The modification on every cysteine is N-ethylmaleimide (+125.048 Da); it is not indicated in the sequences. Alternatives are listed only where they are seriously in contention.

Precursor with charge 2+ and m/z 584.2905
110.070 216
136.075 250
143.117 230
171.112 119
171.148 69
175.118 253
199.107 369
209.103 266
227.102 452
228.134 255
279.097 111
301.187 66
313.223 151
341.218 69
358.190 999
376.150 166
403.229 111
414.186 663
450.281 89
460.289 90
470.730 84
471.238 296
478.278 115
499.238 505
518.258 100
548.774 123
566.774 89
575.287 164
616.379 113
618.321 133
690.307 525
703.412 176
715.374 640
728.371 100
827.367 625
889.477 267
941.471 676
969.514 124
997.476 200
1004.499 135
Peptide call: AVGIHGDDIDR (confident)
PTMs: none; Formula: C48H78N16O18; Monoisotopic mass: 1166.5680 Da; Precursor error: -1.3 ppm; Bond coverage: 8 of 10; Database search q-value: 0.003; Precursor neutral mass: 1166.566 Da
Interpreted peaks: 175.12 = y1 | 403.23 = y3 | 518.26 = y4 | 690.31 = y6 | 827.37 = y7 | 414.19 = y7++ | 470.73 = y8++ | 997.48 = y9 | 499.24 = y9++ | 548.77 = y10++ | 171.11 = b2 | 228.13 = b3 | 341.22 = b4 | 478.28 = b5 | 143.12 = a2 | 313.22 = a4 | 450.28 = a5 | 575.29 = precursor-H2O++ | 110.07 = immonium H

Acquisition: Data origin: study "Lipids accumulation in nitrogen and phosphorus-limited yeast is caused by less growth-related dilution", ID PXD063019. Organisms in this study: Yarrowia lipolytica and Rhodotorula toruloides. The sample: strain: IFO0880; material: cells; method: label-free data-dependent acquisition, Orbitrap Fusion Lumos. The digesting enzyme was trypsin. Method used for fragmentation: HCD.